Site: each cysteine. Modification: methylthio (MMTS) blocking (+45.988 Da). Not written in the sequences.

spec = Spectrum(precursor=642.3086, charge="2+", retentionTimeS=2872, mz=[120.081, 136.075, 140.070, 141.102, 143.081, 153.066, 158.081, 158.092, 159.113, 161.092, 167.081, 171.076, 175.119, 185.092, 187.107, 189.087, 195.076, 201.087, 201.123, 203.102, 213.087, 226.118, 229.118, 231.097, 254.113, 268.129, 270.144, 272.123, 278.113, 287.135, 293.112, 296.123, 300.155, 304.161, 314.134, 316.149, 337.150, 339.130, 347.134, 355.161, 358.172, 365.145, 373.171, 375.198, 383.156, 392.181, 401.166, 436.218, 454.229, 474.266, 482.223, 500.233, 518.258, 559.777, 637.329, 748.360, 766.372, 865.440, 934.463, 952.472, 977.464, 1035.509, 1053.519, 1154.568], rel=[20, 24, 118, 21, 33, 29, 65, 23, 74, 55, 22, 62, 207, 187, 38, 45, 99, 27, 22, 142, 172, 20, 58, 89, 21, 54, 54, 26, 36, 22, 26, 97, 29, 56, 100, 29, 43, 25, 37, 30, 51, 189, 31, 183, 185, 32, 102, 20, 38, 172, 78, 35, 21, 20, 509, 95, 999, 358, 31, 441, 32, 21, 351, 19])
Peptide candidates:
1. ETTSVEYVAER (99%)
Mods: none | Chemical formula: C54H86N14O22 | Cleavages seen: 10 of 10 | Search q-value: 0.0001 | Residues the ladder does not order: none
Marked peaks: imm Y (136.08), y1-NH3 (158.09), internal SV-CO (159.11), internal TS-CO (161.09), internal TS-H2O (171.08), y1 (175.12), internal SV (187.11), internal TS (189.09), internal AE (201.09), internal VE-CO (201.12), a2 (203.10), b2-H2O (213.09), internal VE (229.12), b2 (231.10), y2-NH3 (287.14), internal EY (293.11), internal VAE (300.16), y2 (304.16), b3-H2O (314.13), internal SVE (316.15), y3-NH3 (358.17), y3 (375.20), internal VEY (392.18), b4-H2O (401.17), y4 (474.27), b5-H2O (500.23), y9-H2O^2 (518.26), y5 (637.33), y6-H2O (748.36), y6 (766.37), y7 (865.44), y8-H2O (934.46), y8 (952.47), y9-H2O (1035.51), y9 (1053.52), y10 (1154.57)

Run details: The biological source of the sample is Marchantia polymorpha. Digested with trypsin. The instrument in this experiment was Orbitrap Exploris 480; ions were fragmented by HCD.